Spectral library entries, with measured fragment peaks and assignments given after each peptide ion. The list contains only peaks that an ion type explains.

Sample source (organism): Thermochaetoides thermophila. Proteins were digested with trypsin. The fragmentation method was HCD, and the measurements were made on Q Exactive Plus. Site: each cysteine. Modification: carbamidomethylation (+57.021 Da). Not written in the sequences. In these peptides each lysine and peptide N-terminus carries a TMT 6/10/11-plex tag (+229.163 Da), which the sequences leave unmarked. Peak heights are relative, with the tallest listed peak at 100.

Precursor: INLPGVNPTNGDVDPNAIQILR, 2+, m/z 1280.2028
175.118 6 y1
230.169 17 intact tag
283.138 2 int. PNA
315.258 7 a1
343.252 10 b1
368.191 2 int. PGVN
457.296 30 b2
529.344 2 y4
542.385 20 a3
570.380 29 b3
642.427 2 y5
724.454 7 b5
795.526 6 a6
811.924 2 y15^2+
823.525 10 b6
907.529 2 y8-17
909.569 3 a7
924.560 100 y8
937.564 18 b7
995.519 5 y19^2+
1039.585 3 y9
1138.658 8 y10
1249.708 3 b10
1271.695 7 p-17^2+
1310.705 4 y12
1421.753 3 b12
1622.839 7 y15
1635.854 6 b14
1736.885 3 y16
ID confidence: secure, 99%

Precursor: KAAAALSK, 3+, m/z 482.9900
230.170 74 intact tag
294.217 19 b1^2+
329.735 31 b2^2+
365.254 77 b3^2+
376.274 54 y1
400.772 84 b4^2+
436.291 94 b5^2+
463.307 100 y2
492.832 47 b6^2+
536.348 26 b7^2+
576.391 66 y3
718.465 59 y5
729.500 10 b3
789.503 30 y6
800.539 20 b4
860.539 35 y7
871.576 29 b5
984.661 19 b6
1071.687 9 b7
ID confidence: secure, 99%

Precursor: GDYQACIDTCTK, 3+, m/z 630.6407
133.043 43 imm C(cam)
217.081 7 int. DT
229.118 5 int. ID
230.170 16 intact tag
232.074 7 int. AC
246.126 15 int. CI-28
274.121 5 int. CI
319.180 7 y3^2+
376.275 43 y1
389.148 11 int. CID
402.217 21 b2
418.211 7 y5-18^2+
477.322 78 y2
565.281 41 b3
637.353 63 y3
665.345 11 a4
693.339 88 b4
720.391 5 y4-18
736.382 15 a5
738.401 56 y4
747.350 6 b5-17
764.376 100 b5
835.417 33 y5-18
853.427 81 y5
896.412 20 a6
907.382 6 b6-17
924.407 66 b6
948.501 8 y6-18
966.512 18 y6
1037.491 9 b7
1152.517 14 b8
ID confidence: secure, 99%